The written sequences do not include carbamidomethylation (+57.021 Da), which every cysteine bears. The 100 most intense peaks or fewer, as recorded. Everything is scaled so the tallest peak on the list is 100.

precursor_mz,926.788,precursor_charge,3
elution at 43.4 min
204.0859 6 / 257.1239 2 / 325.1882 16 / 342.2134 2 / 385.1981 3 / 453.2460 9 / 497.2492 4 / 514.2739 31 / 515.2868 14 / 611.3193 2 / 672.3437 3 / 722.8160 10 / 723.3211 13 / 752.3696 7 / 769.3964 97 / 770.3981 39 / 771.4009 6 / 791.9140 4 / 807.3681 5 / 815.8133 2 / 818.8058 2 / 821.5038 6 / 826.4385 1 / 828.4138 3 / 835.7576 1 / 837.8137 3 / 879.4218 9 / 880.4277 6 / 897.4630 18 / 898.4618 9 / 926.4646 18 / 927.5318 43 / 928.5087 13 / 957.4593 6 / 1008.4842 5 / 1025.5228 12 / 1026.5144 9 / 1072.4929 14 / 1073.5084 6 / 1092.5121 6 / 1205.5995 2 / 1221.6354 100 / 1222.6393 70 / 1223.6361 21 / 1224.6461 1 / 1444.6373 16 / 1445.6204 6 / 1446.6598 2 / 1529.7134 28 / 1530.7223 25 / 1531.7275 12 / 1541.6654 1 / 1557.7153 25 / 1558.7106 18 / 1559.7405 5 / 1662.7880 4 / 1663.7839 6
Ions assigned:
- y4, 514.2739
- y6 +GT, 672.3437
- y7 +P, 769.3964
- y7^2, 385.1981
- y8 +Q, 897.4630
- y9 +Q, 1025.5228
- y11 +PV, 1221.6354
- y11^2, 611.3193
- b5, 515.2868
- b8 +PSE, 828.4138
- b9 +E, 957.4593
- b10 +D, 1072.4929
- b14, 1444.6373
- b14^2, 722.8160
- b15 +L, 1557.7153
- y4-NH3, 497.2492
- y7-NH3, 752.3696
- y9-NH3, 1008.4842
- a15, 1529.7134
- internal QQ, 257.1239
- internal PVQ, 325.1882
- internal PVQQ, 453.2460
- b14^2+i, 723.3211
- y7+i, 770.3981
- y7+2i, 771.4009
- y8+i, 898.4618
- y11+i, 1222.6393
- y11+2i, 1223.6361
- y11+3i, 1224.6461
- a15+i, 1530.7223
- a15+2i, 1531.7275
- b15+i, 1558.7106
Interpretation: GRVTTPSEEDSNNGLPVQQPGTPNQR [probable]
PTMs: none
Cleavages seen: 11 of 25
Precursor neutral mass: 2777.342 Da
Order taken from the database: G1-T5, P6-E8, S11-G14, P16-V17, G21-T22, P23-R26

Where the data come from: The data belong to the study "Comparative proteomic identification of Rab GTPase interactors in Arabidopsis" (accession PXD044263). The sample was sourced from Arabidopsis thaliana. Experimental condition: strain: Col-0; material: roots; treatment: naphthyl acetic acid; dose: 5 µM; time: 3 days after treatment (17 days growth); medium: 0.3x Murashige and Skoog, 1% sucrose, liquid; extract: anti-GFP co-immunoprecipitation of crosslinked microsomes. The sample was digested using trypsin. Instrument used: Q Exactive.